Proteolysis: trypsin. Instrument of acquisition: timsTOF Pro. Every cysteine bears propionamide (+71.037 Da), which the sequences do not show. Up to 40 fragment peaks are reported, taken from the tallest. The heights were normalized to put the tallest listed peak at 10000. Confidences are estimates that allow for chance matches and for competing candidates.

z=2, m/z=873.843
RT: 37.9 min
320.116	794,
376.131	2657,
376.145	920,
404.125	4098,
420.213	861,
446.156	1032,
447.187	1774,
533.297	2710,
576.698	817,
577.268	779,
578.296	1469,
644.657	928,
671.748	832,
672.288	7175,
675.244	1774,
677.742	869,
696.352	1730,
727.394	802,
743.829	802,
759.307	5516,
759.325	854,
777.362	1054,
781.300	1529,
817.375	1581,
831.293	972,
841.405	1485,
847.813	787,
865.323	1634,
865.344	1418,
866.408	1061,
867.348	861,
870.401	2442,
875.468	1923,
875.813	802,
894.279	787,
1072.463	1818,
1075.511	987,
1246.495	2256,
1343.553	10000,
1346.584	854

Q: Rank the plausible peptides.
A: DNCPCSDCYLDSAK 0.99

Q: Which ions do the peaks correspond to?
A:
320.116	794 none,
376.131	2657 a3,
376.145	920 none,
404.125	4098 b3,
420.213	861 y4,
446.156	1032 int(CPC),
447.187	1774 none,
533.297	2710 y5,
576.698	817 none,
577.268	779 none,
578.296	1469 none,
644.657	928 none,
671.748	832 none,
672.288	7175 y11^2+,
675.244	1774 none,
677.742	869 none,
696.352	1730 y6,
727.394	802 none,
743.829	802 none,
759.307	5516 y12^2+,
759.325	854 none,
777.362	1054 none,
781.300	1529 none,
817.375	1581 none,
831.293	972 none,
841.405	1485 none,
847.813	787 none,
865.323	1634 p-NH3^2+,
865.344	1418 none,
866.408	1061 none,
867.348	861 none,
870.401	2442 y7,
875.468	1923 none,
875.813	802 none,
894.279	787 none,
1072.463	1818 y9,
1075.511	987 none,
1246.495	2256 y10,
1343.553	10000 y11,
1346.584	854 none

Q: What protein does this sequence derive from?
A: Gamma-butyrobetaine dioxygenase (BBOX1, O75936), residues 36 to 49.

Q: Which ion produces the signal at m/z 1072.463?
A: What appears at m/z 1072.463 is y9, namely the last 9 residues (SDCYLDSAK), charge 1+.

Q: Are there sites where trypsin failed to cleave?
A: Zero.

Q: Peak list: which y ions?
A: y4, y5, y6, y7, y9, y10, y11 and y12.